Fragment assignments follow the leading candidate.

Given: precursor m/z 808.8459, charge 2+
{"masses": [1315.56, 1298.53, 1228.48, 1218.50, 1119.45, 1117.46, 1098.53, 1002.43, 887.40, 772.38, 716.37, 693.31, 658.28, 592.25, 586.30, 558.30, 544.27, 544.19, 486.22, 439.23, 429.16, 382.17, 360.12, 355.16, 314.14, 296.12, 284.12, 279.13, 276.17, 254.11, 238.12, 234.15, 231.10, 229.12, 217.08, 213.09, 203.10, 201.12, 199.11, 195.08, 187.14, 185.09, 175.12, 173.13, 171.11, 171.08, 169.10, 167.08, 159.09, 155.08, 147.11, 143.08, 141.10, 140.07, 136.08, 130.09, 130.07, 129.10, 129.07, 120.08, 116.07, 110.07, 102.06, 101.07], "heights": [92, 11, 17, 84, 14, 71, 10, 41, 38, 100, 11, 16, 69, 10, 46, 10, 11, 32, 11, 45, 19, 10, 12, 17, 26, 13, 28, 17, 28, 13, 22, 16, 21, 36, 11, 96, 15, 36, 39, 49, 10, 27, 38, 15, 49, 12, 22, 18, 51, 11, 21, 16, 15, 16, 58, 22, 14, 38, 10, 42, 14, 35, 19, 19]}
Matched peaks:
175.12  y1
276.17  y2
439.23  y3
586.30  y4
772.38  y5
887.40  y6
1002.43  y7
1117.46  y8
1218.50  y9
1315.56  y10
658.28  y10²⁺
231.10  b2
1298.53  y10-NH3
213.09  b2-H2O
284.12  b3-H2O
102.06  a1
203.10  a2
141.10  internal AP-CO
169.10  internal AP
171.11  internal PT-CO
199.11  internal PT
217.08  internal TD
296.12  internal PTD-H2O
314.14  internal PTD
429.16  internal PTDD
544.19  internal PTDDD
120.08  immonium F
136.08  immonium Y
159.09  immonium W
Proposed sequence: ETAPTDDDWFYTR, secure
Modified residues: none; Formula: C72H97N17O26; Calculated monoisotopic mass: 1615.6791 Da; Precursor mass error: -1.1 ppm; Share of listed intensity explained: 66%; Bonds covered: 11 of 12; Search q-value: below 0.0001; Protein match: Small ribosomal subunit protein eS19B (RpS19b, Q7KS38); Location: 44-56; Taxon: Drosophila melanogaster; Order not fixed by the main ion series: E1-T2

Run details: Organism(s): Drosophila melanogaster. Peptides were produced with trypsin as the protease. Instrument: Q Exactive (fragmentation by HCD).